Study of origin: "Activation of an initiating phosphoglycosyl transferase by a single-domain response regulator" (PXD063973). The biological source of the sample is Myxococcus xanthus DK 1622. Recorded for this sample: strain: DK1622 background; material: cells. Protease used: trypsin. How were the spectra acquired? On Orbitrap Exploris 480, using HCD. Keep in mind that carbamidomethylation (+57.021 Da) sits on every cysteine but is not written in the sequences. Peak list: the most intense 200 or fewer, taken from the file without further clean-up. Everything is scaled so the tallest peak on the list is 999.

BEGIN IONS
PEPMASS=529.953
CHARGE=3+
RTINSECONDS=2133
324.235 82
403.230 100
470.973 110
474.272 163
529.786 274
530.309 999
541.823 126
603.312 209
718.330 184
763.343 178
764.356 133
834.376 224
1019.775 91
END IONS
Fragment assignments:
* 403.23 = y3
* 474.27 = y4
* 603.31 = y5
* 763.34 = y6
* 834.38 = y7
Top hit: TLLEALIACEAVER (high, 90%)
PTMs: only the fixed ones | Molecular formula: C68H118N18O23S | Theoretical neutral mass: 1586.8338 Da | Protein match: O-methyltransferase (MXAN_6628, Q1CXX7) | Position in protein: 60-73 | Protein's organism: Myxococcus xanthus | Measured neutral mass: 1586.837 Da | Residues the ladder does not order: T1-I7, V12-R14